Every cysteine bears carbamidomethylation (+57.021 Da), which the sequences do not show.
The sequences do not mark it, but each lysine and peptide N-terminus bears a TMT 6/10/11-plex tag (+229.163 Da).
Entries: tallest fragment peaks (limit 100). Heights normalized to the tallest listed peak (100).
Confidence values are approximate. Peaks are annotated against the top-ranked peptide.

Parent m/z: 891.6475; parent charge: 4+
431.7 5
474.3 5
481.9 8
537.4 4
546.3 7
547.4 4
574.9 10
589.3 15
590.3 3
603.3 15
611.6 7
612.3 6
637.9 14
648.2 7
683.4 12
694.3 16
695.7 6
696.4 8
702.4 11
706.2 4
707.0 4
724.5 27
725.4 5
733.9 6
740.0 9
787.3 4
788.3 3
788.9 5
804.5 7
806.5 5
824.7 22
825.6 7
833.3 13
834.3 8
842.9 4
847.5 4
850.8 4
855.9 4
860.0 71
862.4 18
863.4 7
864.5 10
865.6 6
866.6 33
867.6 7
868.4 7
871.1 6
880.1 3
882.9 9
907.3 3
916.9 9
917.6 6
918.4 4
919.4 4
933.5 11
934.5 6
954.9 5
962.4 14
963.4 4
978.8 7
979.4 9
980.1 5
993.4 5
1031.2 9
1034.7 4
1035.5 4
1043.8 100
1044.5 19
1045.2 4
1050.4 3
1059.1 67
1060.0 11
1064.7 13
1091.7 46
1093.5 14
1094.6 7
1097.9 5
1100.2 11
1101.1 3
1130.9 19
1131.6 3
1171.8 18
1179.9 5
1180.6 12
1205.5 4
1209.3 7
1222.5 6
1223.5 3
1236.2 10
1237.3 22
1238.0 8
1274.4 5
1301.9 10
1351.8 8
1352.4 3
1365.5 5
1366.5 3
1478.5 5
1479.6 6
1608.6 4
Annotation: 474.3 = y4+, 589.3 = y5+, 702.4 = y6+, 862.4 = y7+, 431.7 = y7++, 933.5 = y8+, 1093.5 = y9+, 1222.5 = y10+, 724.5 = y12++, 916.9 = y15++, 1043.8 = y17++, 696.4 = y17+++, 1100.2 = y18++, 1237.3 = y21++, 1301.9 = y22++, 648.2 = b3+, 833.3 = b5+, 962.4 = b6+, 574.9 = b8++, 1365.5 = b10+, 683.4 = b10++, 1478.5 = b11+, 740.0 = b11++, 866.6 = b13++, 979.4 = b15++, 1059.1 = b16++, 1236.2 = b19++, 1351.8 = b21++, 1171.8 = b18++ or y19-NH3++, 590.3 = y5+ isotope, 834.3 = b5+ isotope, 863.4 = y7+ isotope, 934.5 = y8+ isotope, 963.4 = b6+ isotope, 1094.6 = y9+ isotope, 1223.5 = y10+ isotope, 1366.5 = b10+ isotope
Candidates, best first:
1. CEEGQEEGGCLPRPQCPQECACLDTVVR (99%)
Modified residues: only the fixed ones
Calculated monoisotopic mass: 3562.5570 Da
Share of listed intensity explained: 50%
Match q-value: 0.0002
Protein match: Slit homolog 1 protein (SLIT1, O75093)
Residues: 719-746
Species: Homo sapiens
Measured neutral mass: 3562.561 Da

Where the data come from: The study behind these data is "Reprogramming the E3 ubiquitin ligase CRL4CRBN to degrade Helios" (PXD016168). Source species: Homo sapiens. Sample conditions: run type: fraction series; strain: Jurkat; material: cells; health: T-cell acute lymphoblastic leukemia cell line; time: 4 hours; tmt channels: vehicle (DMSO) x3, ALV1 1 µM, ALV2 1 µM; fraction: 4. The digesting enzyme was trypsin. Instrument: Orbitrap Fusion Lumos; fragmentation: CID. Expect fragment mass errors of up to 0.5 m/z.